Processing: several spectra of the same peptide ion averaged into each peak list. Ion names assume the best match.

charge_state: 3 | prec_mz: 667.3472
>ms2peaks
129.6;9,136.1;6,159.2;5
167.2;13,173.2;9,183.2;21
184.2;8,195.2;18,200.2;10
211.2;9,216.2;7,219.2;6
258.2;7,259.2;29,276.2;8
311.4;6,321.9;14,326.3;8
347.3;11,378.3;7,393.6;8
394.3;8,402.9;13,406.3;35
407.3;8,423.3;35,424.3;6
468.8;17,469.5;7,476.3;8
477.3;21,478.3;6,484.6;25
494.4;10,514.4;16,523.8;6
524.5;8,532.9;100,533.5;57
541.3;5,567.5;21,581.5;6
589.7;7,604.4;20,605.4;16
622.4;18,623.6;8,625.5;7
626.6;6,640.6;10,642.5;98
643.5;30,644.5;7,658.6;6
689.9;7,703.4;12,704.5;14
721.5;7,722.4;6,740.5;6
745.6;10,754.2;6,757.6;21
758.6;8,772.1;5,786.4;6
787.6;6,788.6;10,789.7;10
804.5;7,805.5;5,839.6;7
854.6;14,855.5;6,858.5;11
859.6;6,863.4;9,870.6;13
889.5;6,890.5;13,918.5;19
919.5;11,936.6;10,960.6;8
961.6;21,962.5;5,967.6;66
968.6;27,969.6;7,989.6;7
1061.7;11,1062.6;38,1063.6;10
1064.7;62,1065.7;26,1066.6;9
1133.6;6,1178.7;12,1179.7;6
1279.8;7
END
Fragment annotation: 642.5 [y5], 321.9 [y5 2+], 757.6 [y6 +D], 870.6 [y7 +I], 967.6 [y8 +P], 484.6 [y8 2+], 1064.7 [y9 +P], 532.9 [y9 2+], 1178.7 [y10 +N], 1279.8 [y11 +T], 640.6 [y11 2+], 754.2 [y13 2+ +QV], 789.7 [y14 2+ +A], 423.3 [b3 +QM[+15.9949]F], 494.4 [b4 +A], 721.5 [b6 +QV], 468.8 [b8 2+ +TN], 625.5 [y5-NH3], 740.5 [y6-NH3], 406.3 [b3-NH3], 476.3 [b4-H2O], 477.3 [b4-NH3], 604.4 [b5-H2O], 703.4 [b6-H2O], 704.5 [b6-NH3], 804.5 [b7-H2O], 259.2 [b2-NH3 or y2-NH3], 276.2 [y2 or b2], 622.4 [b5 or b11 2+], 863.4 [y15 2+ or b15 2+], 918.5 [b8-H2O or b16-H2O 2+], 936.6 [b8 or y16 2+], 407.3 [b3-NH3 isotope], 424.3 [b3 isotope], 478.3 [b4-NH3 isotope], 643.5 [y5 isotope], 758.6 [y6 isotope], 968.6 [y8 isotope], 1065.7 [y9 isotope], 1179.7 [y10 isotope]
ID: QM[+15.9949]FAQVTNPPIDPIREK (confidence 99%)
Mods: oxidation on M2
Intensity explained: 58%
Order not shown by the fragments: Q1-F3, Q5-V6, P13-K17

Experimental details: Sample: Zea mays. Fragmentation method: HCD. Fragment tolerance: 0.5 m/z.